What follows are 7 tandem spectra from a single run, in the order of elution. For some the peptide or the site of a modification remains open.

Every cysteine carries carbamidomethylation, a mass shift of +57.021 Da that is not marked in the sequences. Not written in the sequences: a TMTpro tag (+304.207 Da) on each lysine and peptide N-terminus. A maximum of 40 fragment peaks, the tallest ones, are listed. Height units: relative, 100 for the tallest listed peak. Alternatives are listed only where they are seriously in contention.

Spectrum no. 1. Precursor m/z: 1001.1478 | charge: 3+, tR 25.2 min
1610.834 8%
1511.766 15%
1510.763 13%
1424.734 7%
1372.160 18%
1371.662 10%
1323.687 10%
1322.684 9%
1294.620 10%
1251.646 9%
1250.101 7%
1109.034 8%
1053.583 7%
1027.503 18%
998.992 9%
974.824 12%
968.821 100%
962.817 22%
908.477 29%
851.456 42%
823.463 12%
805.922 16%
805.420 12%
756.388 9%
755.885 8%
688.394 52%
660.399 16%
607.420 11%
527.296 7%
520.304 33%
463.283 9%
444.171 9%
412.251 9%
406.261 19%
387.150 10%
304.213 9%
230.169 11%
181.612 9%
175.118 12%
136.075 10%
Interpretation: TGGPAYGPSSDVSTAS[Phospho]ETESEKR (strong)
Share of listed intensity explained: 61% | Observed mass: 3000.422 Da
Fragment ions:
175.12,y1
607.42,y2
304.21,y2 2+
412.25,y4 2+
1053.58,y6
527.30,y6 2+
406.26,b1
463.28,b2
520.30,b3
688.39,b5
851.46,b6
908.48,b7
1294.62,b11
1251.65,y8-H3PO4
1322.68,y9-H3PO4
1510.76,y11-H3PO4
755.89,y11-H3PO4 2+
805.42,y12-H3PO4 2+
660.40,a5
823.46,a6
387.15,int. PSSD
136.08,immonium Y
756.39,y11-H3PO4 2+ 13C
805.92,y12-H3PO4 2+ 13C
1323.69,y9-H3PO4 13C
1511.77,y11-H3PO4 13C

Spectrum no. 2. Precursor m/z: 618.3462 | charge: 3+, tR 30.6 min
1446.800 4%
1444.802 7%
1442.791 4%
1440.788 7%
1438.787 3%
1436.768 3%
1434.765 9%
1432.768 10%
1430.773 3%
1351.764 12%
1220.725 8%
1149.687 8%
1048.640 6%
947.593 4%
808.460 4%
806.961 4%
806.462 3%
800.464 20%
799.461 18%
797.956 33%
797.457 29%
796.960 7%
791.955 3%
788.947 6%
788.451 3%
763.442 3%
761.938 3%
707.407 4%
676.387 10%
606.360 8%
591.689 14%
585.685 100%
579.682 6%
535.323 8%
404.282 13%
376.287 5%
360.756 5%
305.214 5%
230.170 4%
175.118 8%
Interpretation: VMATTSAS[Phospho]LKR (moderate) / VMATTS[Phospho]ASLKR (very weak)
Observed mass: 1852.017 Da
Fragment ions, taking the likeliest candidate:
175.12,y1
360.76,y3 2+
404.28,b1
535.32,b2
606.36,b3
707.41,b4
808.46,b5
947.59,y6-H3PO4
1048.64,y7-H3PO4
1149.69,y8-H3PO4
1220.73,y9-H3PO4
1351.76,y10-H3PO4
676.39,y10-H3PO4 2+
376.29,a1
585.69,prec-H3PO4 3+
305.21,whole tag

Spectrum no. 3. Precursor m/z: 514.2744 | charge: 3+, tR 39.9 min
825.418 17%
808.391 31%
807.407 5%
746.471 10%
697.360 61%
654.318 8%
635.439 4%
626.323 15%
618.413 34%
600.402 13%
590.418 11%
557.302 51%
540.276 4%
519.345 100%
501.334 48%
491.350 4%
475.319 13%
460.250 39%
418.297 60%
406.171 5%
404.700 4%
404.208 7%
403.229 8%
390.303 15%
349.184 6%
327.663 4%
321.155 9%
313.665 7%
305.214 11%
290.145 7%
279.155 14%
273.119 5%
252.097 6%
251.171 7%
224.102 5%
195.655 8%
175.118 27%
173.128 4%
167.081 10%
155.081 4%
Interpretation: ITVQAS[Phospho]PGLDR (very strong)
Share of listed intensity explained: 81% | Observed mass: 1539.801 Da
Fragment ions:
175.12,y1
290.15,y2
403.23,y3
460.25,y4
557.30,y5
279.16,y5 2+
418.30,b1
519.35,b2
618.41,b3
746.47,b4
273.12,y2-NH3
540.28,y5-NH3
626.32,y6-H3PO4
313.67,y6-H3PO4 2+
697.36,y7-H3PO4
349.18,y7-H3PO4 2+
825.42,y8-H3PO4
501.33,b2-H2O
600.40,b3-H2O
390.30,a1
491.35,a2
590.42,a3
155.08,int. PG
305.21,whole tag

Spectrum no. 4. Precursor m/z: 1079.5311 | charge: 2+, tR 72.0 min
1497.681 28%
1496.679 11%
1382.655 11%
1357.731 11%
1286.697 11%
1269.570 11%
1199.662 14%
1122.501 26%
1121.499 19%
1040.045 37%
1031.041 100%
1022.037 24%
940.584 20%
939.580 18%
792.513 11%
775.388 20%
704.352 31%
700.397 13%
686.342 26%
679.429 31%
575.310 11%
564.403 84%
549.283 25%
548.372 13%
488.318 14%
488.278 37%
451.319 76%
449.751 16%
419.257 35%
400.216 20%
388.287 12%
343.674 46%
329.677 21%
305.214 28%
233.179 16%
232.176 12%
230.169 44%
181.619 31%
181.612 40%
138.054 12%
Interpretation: NS[Phospho]SEASSGDFLDLK (moderate) / NSS[Phospho]EASSGDFLDLK (very weak)
Observed mass: 2157.048 Da
Fragment ions, taking the likeliest candidate:
451.32,y1
564.40,y2
679.43,y3
792.51,y4
939.58,y5
419.26,b1
488.28,b2-H3PO4
575.31,b3-H3PO4
704.35,b4-H3PO4
775.39,b5-H3PO4
1121.50,b9-H3PO4
1496.68,b12-H3PO4
305.21,whole tag
940.58,y5 13C
1122.50,b9-H3PO4 13C

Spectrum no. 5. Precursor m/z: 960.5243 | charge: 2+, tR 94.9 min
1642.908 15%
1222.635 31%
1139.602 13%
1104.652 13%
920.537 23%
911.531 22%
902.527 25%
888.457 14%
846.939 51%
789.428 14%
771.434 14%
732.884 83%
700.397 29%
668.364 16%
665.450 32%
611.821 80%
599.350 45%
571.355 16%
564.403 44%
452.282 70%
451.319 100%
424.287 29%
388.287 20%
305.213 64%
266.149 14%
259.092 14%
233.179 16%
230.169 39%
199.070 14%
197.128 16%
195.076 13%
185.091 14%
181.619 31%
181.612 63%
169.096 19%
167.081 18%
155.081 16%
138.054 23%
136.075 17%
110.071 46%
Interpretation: FFTS[Phospho]STSLTLK (weak) / FFTSS[Phospho]TSLTLK (very weak) / FFTSSTS[Phospho]LTLK (very weak) / FFTSST[Phospho]SLTLK (very weak)
Observed mass: 1919.034 Da
Fragment ions, taking the likeliest candidate:
451.32,y1
564.40,y2
665.45,y3
452.28,b1
599.35,b2
700.40,b3
424.29,a1
571.36,a2
911.53,prec-H3PO4 2+
305.21,whole tag

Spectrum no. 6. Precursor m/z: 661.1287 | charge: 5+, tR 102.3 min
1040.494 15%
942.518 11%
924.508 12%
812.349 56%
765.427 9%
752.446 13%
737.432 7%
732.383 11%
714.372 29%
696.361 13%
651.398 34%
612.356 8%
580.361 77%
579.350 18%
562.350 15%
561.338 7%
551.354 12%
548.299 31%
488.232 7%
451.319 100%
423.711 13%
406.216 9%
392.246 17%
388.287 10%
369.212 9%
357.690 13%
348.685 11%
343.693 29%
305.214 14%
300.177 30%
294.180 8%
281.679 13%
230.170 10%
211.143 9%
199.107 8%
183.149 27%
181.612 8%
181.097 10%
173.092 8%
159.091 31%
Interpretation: SSS[Phospho]PSPLPTLGPLWGTNGDGDETAEK (moderate) / SS[Phospho]SPSPLPTLGPLWGTNGDGDETAEK (very weak)
Observed mass: 3300.607 Da
Fragment ions, taking the likeliest candidate:
451.32,y1
580.36,y2
651.40,y3
752.45,y4
392.25,b1
1040.49,b7
562.35,y2-H2O
281.68,y2-H2O 2+
548.30,b3-H3PO4
732.38,b5-H3PO4
812.35,b5-H2O
942.52,b7-H3PO4
173.09,int. TA
181.10,int. PT-H2O
183.15,int. PL-CO
199.11,int. PT
211.14,int. PL
369.21,int. PTLG
579.35,int. PLPTLG
159.09,immonium W
305.21,whole tag

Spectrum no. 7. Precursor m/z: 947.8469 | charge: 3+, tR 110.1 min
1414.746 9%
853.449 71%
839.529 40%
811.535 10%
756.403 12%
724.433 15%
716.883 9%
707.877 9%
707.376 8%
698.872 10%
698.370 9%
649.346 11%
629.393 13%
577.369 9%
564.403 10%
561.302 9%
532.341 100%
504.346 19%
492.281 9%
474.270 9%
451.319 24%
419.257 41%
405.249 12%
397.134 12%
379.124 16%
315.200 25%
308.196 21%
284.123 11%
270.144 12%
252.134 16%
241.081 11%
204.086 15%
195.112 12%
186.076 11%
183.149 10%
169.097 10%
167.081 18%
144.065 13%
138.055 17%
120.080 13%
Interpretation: NLPPLPSLPPPPLPSS[Phospho]PPPSSVNR (moderate) / NLPPLPSLPPPPLPS[Phospho]SPPPSSVNR (very weak) / NLPPLPS[Phospho]LPPPPLPSSPPPSSVNR (very weak)
Observed mass: 2840.519 Da
Fragment ions, taking the likeliest candidate:
756.40,y7
853.45,y8
419.26,b1
532.34,b2
629.39,b3
839.53,b5
707.38,y14-H3PO4 2+
504.35,a2
811.54,a5
195.11,int. PP
308.20,int. LPP
405.25,int. PPLP
492.28,int. PPLPS
707.88,y14-H3PO4 2+ 13C

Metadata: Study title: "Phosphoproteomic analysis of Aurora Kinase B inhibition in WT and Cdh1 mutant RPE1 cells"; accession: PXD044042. Biological source: Homo sapiens. The sample: strain: RPE1; material: cells; tmt mix: wild type and Cdh1 mutant, barasertib and untreated. Proteolytic enzyme: trypsin. Instrument and fragmentation method: Orbitrap Eclipse, HCD.